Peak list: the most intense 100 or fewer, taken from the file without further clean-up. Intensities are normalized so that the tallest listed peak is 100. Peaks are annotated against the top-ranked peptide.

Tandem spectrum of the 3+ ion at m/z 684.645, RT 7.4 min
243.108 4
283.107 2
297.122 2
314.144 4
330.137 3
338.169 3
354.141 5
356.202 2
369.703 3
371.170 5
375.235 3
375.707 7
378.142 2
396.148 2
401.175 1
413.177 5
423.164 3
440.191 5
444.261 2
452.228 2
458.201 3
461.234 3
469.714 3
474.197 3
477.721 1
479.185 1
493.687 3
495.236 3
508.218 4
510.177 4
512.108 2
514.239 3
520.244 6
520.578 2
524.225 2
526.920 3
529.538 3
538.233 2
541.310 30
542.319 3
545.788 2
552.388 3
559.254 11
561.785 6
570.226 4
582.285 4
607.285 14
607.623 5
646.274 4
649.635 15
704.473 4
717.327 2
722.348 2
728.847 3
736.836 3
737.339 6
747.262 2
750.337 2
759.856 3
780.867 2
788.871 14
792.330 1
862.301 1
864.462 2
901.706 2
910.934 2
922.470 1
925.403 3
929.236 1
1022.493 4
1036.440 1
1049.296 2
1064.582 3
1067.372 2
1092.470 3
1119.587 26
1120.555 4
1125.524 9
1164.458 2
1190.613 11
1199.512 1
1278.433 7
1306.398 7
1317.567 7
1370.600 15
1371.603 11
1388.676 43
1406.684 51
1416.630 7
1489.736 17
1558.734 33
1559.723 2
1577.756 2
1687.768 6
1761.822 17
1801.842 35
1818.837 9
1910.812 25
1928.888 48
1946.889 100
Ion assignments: no assignments
Likeliest peptide: not identified
Measured neutral mass: 2050.913 Da

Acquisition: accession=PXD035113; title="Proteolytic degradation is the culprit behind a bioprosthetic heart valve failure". Species sampled: Homo sapiens. Proteins were digested with trypsin. Data were collected on maXis.